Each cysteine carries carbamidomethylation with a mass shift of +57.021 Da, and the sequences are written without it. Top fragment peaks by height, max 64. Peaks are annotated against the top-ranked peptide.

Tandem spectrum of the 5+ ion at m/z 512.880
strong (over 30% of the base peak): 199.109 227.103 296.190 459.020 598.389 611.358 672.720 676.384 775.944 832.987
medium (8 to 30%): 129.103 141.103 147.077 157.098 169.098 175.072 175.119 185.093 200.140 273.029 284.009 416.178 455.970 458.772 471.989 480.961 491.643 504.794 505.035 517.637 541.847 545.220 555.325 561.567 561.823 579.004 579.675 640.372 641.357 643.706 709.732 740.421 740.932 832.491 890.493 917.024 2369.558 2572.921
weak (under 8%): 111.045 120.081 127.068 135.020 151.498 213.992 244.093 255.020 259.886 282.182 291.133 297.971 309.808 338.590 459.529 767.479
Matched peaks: 175.119 y1+, 296.190 y4++, 676.384 y11++, 740.421 y12++, 775.944 y13++, 517.637 y13+++, 832.491 y14++, 555.325 y14+++, 579.004 y15+++, 611.358 y16+++, 640.372 y17+++, 672.720 y18+++, 175.072 b2+, 416.178 b5+, 545.220 b6+, 147.077 a2+, 282.182 PAI internal, 120.081 immonium F
Sequence: SSGSPEPSPAIAKAKEFVADIFRR [secure]
Modified residues: none
Calculated monoisotopic mass: 2559.3445 Da
Explained intensity: 39%
Source protein: DDB1- and CUL4-associated factor 15 (DCAF15, Q66K64)
Neutral mass: 2559.364 Da
Order not shown by the fragments: G3-P5, A14-D20, I21-R23

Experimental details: The sample comes from Homo sapiens. Proteolytic enzyme: trypsin. The method of fragmentation was HCD.